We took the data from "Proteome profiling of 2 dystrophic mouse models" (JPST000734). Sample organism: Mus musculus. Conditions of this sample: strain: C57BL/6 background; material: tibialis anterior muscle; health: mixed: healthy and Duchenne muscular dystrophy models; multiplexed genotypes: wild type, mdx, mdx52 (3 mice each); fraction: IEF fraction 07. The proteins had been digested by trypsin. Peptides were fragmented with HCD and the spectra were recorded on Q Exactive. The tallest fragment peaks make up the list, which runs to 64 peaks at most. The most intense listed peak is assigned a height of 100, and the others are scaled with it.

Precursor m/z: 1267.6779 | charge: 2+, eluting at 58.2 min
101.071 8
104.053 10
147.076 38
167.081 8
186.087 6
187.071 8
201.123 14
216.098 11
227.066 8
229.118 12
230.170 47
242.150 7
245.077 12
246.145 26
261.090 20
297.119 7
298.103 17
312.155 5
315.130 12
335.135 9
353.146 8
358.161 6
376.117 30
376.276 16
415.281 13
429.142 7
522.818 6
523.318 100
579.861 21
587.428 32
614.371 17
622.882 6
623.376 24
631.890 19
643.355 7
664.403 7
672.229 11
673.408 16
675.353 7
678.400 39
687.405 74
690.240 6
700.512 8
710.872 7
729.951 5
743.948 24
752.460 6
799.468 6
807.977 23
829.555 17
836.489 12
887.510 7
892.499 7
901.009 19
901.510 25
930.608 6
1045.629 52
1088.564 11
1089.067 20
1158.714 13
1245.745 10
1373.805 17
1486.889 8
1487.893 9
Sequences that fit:
1. (+229.16)-K(+229.16)LETDISQIQGEMEDIVQ, probability 0.99
Modified residues: a TMT 6/10/11-plex tag on the N-terminus and a TMT 6/10/11-plex tag on K1 | Formula: C103[13C]8H186N24[15N]2O38S | Share of listed intensity explained: 48% | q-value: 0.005 | Precursor neutral mass: 2533.341 Da
Peak labels: 147.076 y1 | 246.145 y2 | 587.428 b1 | 700.512 b2 | 829.555 b3 | 930.608 b4 | 1045.629 b5 | 1158.714 b6 | 1245.745 b7 | 1373.805 b8 | 1486.889 b9 | 743.948 b9^2+ | 807.977 b10^2+ | 836.489 b11^2+ | 901.009 b12^2+ | 1088.564 b15^2+ | 229.118 y2-17 | 799.468 b10-17^2+ | 892.499 b12-17^2+ | 297.119 internal QGE-18 | 315.130 internal QGE | 358.161 internal EDI | 376.117 internal MED | 101.071 Q immonium | 104.053 M immonium | 230.170 tag ion | 901.510 b12^2+ isotope | 1089.067 b15^2+ isotope | 1487.893 b9 isotope